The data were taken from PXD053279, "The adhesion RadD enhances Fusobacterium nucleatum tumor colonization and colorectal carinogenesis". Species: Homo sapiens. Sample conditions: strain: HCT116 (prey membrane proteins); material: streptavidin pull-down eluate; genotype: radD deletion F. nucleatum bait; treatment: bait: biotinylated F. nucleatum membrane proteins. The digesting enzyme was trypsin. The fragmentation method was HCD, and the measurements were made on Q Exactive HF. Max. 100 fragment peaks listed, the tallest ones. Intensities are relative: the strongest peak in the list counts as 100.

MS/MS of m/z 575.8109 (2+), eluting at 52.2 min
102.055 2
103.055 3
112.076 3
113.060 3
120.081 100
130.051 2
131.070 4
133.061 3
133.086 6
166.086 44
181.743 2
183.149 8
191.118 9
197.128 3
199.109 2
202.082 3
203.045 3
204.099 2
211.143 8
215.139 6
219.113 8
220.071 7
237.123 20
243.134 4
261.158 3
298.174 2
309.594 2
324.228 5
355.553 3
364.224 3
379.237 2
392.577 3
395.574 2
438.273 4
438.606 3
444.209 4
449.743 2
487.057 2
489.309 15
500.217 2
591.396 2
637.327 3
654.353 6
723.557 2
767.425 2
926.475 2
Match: ELNSPILFAF
Match confidence: 99%
Theoretical neutral mass: 1149.6070 Da
Error: +0.2 ppm
Share of listed intensity explained: 66%
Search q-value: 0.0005
Source protein: Adhesion G protein-coupled receptor E5 (ADGRE5, P48960)
Organism: Homo sapiens
Specificity: one end was not made by the enzyme
Order not fixed by the main ion series: E1-L2, N3-S4, P5-L7
Fragment matches: 102.06 = a_1; 120.08 = F immonium; 166.09 = y_1; 183.15 = int(PI-CO); 202.08 = int(NS); 211.14 = int(PI); 215.14 = a_2; 219.11 = y_2-H2O; 237.12 = y_2; 243.13 = b_2; 261.16 = int(LF); 298.17 = int(SPI); 324.23 = int(PIL); 444.21 = b_4; 767.43 = b_7